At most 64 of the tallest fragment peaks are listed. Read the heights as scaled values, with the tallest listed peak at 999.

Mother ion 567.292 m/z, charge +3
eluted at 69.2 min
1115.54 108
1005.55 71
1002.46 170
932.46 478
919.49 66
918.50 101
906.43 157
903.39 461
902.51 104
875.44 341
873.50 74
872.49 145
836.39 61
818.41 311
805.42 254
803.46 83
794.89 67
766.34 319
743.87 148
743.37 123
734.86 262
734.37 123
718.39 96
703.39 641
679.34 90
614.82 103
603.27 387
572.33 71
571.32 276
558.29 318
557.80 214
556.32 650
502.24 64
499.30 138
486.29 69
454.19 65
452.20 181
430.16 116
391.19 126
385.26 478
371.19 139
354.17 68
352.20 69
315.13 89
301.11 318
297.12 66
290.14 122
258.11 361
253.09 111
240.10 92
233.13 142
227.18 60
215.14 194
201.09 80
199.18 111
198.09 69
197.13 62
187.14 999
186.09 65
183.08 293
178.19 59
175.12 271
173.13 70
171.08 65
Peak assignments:
y1+ +R: 175.12
y3+ +SE: 391.19
y5+ +PD: 603.27
y6+ +Y: 766.34
y7+ +H: 903.39
y7++: 452.20
y8+ +V: 1002.46
y9+ +L: 1115.54
y10++ +I: 614.82
y11++ +E: 679.34
y12++ +Q: 743.37
b2+ +TL: 215.14
y12-H2O++: 734.37
y12-NH3++: 734.86
b2-H2O+: 197.13
a2+: 187.14
internal LQE: 371.19
y12++ 13C: 743.87
Rank 1: TLQEILVHYPDSER
Certainty: almost certain, 99%
Theoretical neutral mass: 1698.8577 Da
Protein match: Cyclic nucleotide-gated channel beta-3 (CNGB3, Q9NQW8)
Protein's organism: Homo sapiens
Measured neutral mass: 1698.854 Da

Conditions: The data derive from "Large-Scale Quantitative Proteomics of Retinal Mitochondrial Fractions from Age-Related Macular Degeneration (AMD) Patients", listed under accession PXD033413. Species of origin: Homo sapiens. The sample: material: retinal pigment epithelium, organelle-enriched fraction; clinical group: early AMD (Minnesota Grading System stage 2). Proteins were digested with trypsin. The instrument in this experiment was Orbitrap Fusion Lumos.